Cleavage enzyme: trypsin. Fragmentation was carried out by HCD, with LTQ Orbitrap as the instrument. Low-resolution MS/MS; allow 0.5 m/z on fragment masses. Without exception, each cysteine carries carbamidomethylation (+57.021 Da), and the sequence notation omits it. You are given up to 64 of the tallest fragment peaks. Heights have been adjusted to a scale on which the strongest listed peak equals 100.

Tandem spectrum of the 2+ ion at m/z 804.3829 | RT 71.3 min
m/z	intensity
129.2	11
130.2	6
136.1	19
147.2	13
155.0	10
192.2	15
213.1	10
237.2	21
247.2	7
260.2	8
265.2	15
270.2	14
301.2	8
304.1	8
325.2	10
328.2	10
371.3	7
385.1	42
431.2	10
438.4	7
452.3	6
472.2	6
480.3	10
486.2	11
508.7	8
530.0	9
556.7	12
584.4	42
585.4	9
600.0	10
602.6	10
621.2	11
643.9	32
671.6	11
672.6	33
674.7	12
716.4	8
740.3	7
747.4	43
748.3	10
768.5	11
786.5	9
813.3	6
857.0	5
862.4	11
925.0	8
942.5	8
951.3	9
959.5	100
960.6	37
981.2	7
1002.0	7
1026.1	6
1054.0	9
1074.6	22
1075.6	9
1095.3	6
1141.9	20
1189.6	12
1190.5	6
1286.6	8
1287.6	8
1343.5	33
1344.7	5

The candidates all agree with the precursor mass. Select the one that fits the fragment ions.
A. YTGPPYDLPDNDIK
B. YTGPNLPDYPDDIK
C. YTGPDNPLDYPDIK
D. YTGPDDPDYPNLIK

Answer D: YTGPDDPDYPNLIK. Match counts for b and y ions: 8 for A, 9 for B, 12 for C and 14 for D.

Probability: 99%
Ions assigned:
959.5,y8
747.4,y6
584.4,y5
960.6,y8 13C
672.6,y12^2
1343.5,y12
643.9,y11^2
1074.6,y9
237.2,a2
265.2,b2
147.2,y1
1189.6,y10
129.2,y1-H2O
621.2,a6
862.4,y7
480.3,y8^2
748.3,y6 13C
585.4,y5 13C
1075.6,y9 13C
942.5,y8-NH3
260.2,y2
304.1,b3-H2O
1286.6,y11
247.2,b2-H2O
1190.5,y10 13C
1344.7,y12 13C